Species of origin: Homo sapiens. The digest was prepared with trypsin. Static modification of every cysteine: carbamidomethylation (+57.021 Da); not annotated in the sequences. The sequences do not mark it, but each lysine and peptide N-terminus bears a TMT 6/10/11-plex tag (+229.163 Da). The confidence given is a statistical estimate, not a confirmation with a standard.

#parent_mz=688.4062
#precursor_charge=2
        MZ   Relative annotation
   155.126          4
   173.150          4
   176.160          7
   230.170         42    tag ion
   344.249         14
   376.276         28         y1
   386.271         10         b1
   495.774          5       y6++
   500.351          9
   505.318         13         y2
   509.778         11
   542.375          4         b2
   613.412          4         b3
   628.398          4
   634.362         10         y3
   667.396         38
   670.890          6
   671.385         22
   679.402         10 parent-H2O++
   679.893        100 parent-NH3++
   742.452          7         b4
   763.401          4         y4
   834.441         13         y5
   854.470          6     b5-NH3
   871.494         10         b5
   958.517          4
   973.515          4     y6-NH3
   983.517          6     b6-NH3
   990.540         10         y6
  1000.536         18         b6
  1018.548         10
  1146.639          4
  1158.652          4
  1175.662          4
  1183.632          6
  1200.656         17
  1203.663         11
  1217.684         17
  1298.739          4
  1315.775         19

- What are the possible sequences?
  RRAEEEK
Conf.: almost certain, 98%

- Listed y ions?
  y1, y2, y3, y4, y5 and y6.

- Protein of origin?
  Mitogen-activated protein kinase kinase kinase kinase 4 (MAP4K4, O95819), residues 452 to 458.

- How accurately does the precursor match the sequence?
  Theory gives m/z 688.4065; the error is then -0.5 ppm.